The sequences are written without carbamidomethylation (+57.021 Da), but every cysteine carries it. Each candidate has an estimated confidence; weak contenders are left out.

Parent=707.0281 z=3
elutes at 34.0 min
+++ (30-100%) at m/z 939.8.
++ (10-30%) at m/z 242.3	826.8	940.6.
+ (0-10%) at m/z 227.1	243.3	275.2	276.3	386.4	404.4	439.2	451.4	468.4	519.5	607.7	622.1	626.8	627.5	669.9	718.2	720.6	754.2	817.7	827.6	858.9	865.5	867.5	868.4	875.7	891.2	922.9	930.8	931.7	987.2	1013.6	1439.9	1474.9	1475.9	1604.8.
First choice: LKPEPDTLCAEFKADEKK, probability 0.99
Theoretical neutral mass: 2118.0667 Da; Error: -2.0 ppm; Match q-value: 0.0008; Order not shown by the fragments: L1-K2, P3-E4, P5-E11, F12-D15
Peaks accounted for: {"242.3": "b(2)", "275.2": "y(2)", "404.4": "y(3)", "626.8": "y(16)³⁺", "826.8": "y(14)²⁺", "858.9": "b(15)²⁺", "865.5": "y(7)", "922.9": "b(16)²⁺", "939.8": "y(16)²⁺"}

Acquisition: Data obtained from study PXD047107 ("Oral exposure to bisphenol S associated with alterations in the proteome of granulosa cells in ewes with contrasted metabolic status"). Organism of origin: Ovis aries. Recorded for this sample: strain: Ile-de-France; material: granulosa cells from preovulatory follicles; fraction: gel band 2. The protein sample was treated with trypsin for digestion. The spectra were recorded on LTQ Orbitrap Velos. MS2 resolution: low (0.5 m/z tolerance).